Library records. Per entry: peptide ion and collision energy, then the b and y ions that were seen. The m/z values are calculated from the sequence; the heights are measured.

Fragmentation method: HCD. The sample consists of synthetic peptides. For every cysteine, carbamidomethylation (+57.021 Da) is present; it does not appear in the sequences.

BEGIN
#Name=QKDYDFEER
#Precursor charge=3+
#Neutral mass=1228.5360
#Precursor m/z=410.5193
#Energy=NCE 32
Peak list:
'175.119': 52.0 (y1)
'257.161': 1.0 (b2)
'290.640': 6.0 (y4^2+)
'304.162': 79.0 (y2)
'372.188': 3.0 (b3)
'399.177': 1.0 (b6^2+)
'433.204': 100.0 (y3)
'535.251': 2.0 (b4)
'551.246': 2.0 (y8^2+)
'580.273': 65.0 (y4)
'650.278': 4.0 (b5)
'695.299': 17.0 (y5)
'858.363': 8.0 (y6)
'973.390': 8.0 (y7)
END

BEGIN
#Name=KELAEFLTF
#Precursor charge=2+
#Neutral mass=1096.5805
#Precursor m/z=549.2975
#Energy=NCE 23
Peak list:
'166.086': 58.0 (y1)
'267.134': 84.0 (y2)
'371.229': 4.0 (b3)
'380.218': 4.0 (y3)
'416.234': 7.0 (b7^2+)
'442.266': 5.0 (b4)
'466.758': 27.0 (b8^2+)
'527.286': 8.0 (y4)
'571.309': 17.0 (b5)
'656.329': 2.0 (y5)
'718.377': 20.0 (b6)
'727.366': 1.0 (y6)
'831.461': 100.0 (b7)
'932.509': 64.0 (b8)
END

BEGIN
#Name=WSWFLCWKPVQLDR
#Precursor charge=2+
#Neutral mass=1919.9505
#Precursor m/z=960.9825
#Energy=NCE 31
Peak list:
'175.119': 22.0 (y1)
'274.119': 20.0 (b2)
'290.146': 5.0 (y2)
'403.230': 5.0 (y3)
'460.198': 19.0 (b3)
'531.289': 8.0 (y4)
'601.311': 7.0 (y9^2+)
'607.266': 11.0 (b4)
'657.853': 11.0 (y10^2+)
'720.350': 6.0 (b5)
'727.410': 100.0 (y6)
'731.387': 14.0 (y11^2+)
'816.413': 2.0 (b12^2+)
'824.427': 29.0 (y12^2+)
'855.505': 36.0 (y7)
'867.943': 15.0 (y13^2+)
'880.381': 2.0 (b6)
'1041.584': 39.0 (y8)
'1066.460': 2.0 (b7)
'1194.555': 2.0 (b8)
'1201.615': 56.0 (y9)
'1314.699': 31.0 (y10)
'1461.767': 11.0 (y11)
'1647.846': 2.0 (y12)
END

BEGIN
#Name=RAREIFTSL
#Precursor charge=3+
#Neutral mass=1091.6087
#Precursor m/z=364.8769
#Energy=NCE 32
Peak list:
'132.102': 84.0 (y1)
'192.627': 14.0 (b3^2+)
'219.134': 18.0 (y2)
'228.146': 3.0 (b2)
'257.148': 100.0 (b4^2+)
'313.690': 62.0 (b5^2+)
'384.247': 4.0 (b3)
'387.224': 47.0 (b6^2+)
'437.748': 37.0 (b7^2+)
'481.264': 13.0 (b8^2+)
'513.289': 2.0 (b4)
'626.373': 5.0 (b5)
'773.442': 3.0 (b6)
'874.489': 6.0 (b7)
END